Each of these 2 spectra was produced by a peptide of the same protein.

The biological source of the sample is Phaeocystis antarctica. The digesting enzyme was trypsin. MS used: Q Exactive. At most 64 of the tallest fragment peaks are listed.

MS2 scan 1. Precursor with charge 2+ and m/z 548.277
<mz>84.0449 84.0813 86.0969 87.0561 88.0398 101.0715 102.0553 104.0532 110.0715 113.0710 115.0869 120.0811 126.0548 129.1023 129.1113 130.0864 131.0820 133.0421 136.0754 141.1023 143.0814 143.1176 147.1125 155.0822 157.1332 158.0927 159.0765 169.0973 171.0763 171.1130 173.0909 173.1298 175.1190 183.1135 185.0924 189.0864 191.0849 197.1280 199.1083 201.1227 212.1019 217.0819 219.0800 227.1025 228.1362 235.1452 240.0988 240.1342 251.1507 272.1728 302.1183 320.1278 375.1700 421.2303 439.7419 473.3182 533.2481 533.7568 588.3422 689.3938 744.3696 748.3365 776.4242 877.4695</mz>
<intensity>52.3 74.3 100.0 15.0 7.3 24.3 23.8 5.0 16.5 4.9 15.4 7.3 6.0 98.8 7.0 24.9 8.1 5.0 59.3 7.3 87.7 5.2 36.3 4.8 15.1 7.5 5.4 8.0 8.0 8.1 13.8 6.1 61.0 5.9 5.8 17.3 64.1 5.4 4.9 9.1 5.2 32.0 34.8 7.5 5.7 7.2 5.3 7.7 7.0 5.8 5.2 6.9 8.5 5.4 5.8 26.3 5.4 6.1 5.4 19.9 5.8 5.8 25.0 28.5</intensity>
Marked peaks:
175.1190 y1 +R
473.3182 y4 +GLK
588.3422 y5 +D
689.3938 y6 +T
776.4242 y7 +S
877.4695 y8 +T
219.0800 b2 +SM
320.1278 b3 +T
158.0927 y1-NH3
302.1183 b3-H2O
191.0849 a2
84.0813 imm(K-NH3)
86.0969 imm(L/I)
88.0398 imm(D)
104.0532 imm(M)
Rank 1: SMTSTDGLKR
Reliability: high, 99%

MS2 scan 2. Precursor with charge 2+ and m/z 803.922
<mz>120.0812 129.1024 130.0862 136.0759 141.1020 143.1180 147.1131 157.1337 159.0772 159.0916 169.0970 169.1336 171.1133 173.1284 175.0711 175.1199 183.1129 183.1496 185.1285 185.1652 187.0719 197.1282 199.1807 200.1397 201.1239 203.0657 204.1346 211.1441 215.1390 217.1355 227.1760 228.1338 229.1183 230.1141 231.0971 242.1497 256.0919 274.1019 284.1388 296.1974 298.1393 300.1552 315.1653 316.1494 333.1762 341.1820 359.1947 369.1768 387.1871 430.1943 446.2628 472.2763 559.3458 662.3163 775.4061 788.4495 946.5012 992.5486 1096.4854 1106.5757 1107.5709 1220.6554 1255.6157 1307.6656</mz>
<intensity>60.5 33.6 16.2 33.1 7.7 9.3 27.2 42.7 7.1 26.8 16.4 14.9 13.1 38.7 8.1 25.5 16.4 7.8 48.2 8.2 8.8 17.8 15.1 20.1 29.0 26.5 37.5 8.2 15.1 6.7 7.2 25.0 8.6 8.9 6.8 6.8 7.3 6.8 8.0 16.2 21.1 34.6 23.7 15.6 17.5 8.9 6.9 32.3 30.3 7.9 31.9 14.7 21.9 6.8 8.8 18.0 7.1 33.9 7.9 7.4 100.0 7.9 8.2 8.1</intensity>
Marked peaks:
147.1131 y1 +K
204.1346 y2 +G
333.1762 y3 +E
446.2628 y4 +L
559.3458 y5 +L
788.4495 y7 +TQ
992.5486 y9 +GF
1107.5709 y10 +D
1220.6554 y11 +I
185.1285 b2 +LA
300.1552 b3 +D
387.1871 b4 +S
129.1024 y1-H2O
130.0862 y1-NH3
315.1653 y3-H2O
316.1494 y3-NH3
369.1768 b4-H2O
157.1337 a2
359.1947 a4
159.0772 internal AD-CO
173.1284 internal SI-CO
175.0711 internal DS-CO
183.1129 internal SI-H2O
187.0719 internal AD
199.1807 internal LL-CO
201.1239 internal SI
203.0657 internal DS
227.1760 internal LL
229.1183 internal ID
230.1141 internal TQ
242.1497 internal QL
256.0919 internal ADS-H2O
274.1019 internal ADS
120.0812 imm(F)
Rank 1: LADSIDGFTQLLEGK
Reliability: high, 99%

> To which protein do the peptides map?
ATP synthase subunit beta (atpB, G9FI98).

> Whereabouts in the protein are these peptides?
SMTSTDGLKR (62-71), LADSIDGFTQLLEGK (435-449).

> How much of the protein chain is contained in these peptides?
25 of 475 residues (5%).